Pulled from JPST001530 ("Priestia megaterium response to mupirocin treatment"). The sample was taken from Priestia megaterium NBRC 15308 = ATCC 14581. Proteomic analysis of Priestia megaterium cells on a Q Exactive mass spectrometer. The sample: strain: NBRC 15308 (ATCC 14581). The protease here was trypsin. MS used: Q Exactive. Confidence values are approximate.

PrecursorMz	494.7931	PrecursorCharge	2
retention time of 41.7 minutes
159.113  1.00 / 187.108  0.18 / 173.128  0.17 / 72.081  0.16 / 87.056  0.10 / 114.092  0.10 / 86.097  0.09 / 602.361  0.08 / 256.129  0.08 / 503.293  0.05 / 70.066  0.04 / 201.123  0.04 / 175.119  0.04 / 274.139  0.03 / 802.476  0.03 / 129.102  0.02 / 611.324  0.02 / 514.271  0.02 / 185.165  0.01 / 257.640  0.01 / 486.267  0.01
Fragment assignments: 72.08 Imm-V; 86.10 Imm-L/I; 87.06 Imm-N; 159.11 a2; 173.13 int(SI-CO); 175.12 y1; 187.11 b2; 201.12 int(SI); 256.13 b3-H2O; 274.14 b3; 486.27 y4-NH3; 503.29 y4; 602.36 y5; 802.48 y7
Leading candidate: SVSIVNTLR
Reliability: 0.99
Elemental formula: C42H77N13O14
Calculated monoisotopic mass: 987.5713 Da
Precursor error: +0.4 ppm
Backbone bonds with an ion: 5 of 8
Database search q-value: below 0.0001
Species: Priestia megaterium
Neutral mass: 987.572 Da